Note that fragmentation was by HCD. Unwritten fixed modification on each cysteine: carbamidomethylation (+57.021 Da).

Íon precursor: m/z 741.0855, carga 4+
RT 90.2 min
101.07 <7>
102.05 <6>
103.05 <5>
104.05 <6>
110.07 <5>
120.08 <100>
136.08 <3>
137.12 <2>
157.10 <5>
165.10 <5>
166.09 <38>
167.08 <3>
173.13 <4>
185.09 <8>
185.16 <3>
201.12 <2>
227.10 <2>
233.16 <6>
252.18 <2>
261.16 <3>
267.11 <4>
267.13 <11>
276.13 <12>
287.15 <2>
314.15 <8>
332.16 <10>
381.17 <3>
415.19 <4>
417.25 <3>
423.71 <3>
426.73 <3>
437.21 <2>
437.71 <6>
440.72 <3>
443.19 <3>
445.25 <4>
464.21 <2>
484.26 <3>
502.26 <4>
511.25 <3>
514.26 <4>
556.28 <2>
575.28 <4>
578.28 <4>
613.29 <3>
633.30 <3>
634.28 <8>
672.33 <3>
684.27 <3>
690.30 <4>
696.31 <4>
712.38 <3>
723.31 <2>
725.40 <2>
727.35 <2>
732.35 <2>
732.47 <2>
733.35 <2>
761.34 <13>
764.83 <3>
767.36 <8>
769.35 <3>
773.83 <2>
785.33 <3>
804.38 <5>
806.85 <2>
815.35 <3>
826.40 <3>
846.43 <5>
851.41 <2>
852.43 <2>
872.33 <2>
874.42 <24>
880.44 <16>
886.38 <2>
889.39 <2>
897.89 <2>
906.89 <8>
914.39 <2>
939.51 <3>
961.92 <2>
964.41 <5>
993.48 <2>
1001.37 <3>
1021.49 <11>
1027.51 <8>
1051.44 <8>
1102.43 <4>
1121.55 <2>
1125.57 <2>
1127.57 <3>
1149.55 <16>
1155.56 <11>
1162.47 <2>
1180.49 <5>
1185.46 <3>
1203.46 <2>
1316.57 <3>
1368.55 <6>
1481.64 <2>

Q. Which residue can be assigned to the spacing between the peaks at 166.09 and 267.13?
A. The interval measures 101.04 and matches threonine (T), residue mass 101.05.

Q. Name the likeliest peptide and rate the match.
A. FRCPEALFQPSFLGMESCGIHETTF [secure]

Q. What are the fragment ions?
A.
mz,ion
166.09,y1 +F
267.13,y2 +T
634.28,y5 +HET
804.38,y7 +GI
964.41,y8 +C
1051.44,y9 +S
1180.49,y10 +E
1368.55,y12 +GM
1481.64,y13 +L
906.89,y16++ +PSF
464.21,b3 +FRC
690.30,b5 +PE
761.34,b6 +A
381.17,b6++
874.42,b7 +L
437.71,b7++
1021.49,b8 +F
511.25,b8++
1149.55,b9 +Q
575.28,b9++
1162.47,y10-H2O
897.89,y16-H2O++
961.92,y17-H2O++
287.15,b2-NH3
732.35,b12-NH3++
846.43,a7
1121.55,a9
157.10,internal PS-CO
167.08,internal PS-H2O
185.09,internal PS
227.10,internal PE
233.16,internal LF-CO
261.16,internal LF
267.11,internal HE
276.13,internal FQ
314.15,internal PSF-H2O
332.16,internal PSF
437.21,internal GIHE
445.25,internal PSFL
502.26,internal PSFLG
633.30,internal PSFLGM
101.07,Imm-Q
102.05,Imm-E
104.05,Imm-M
110.07,Imm-H
120.08,Imm-F

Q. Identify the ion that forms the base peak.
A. m/z 120.08 = Imm-F; the immonium ion of phenylalanine.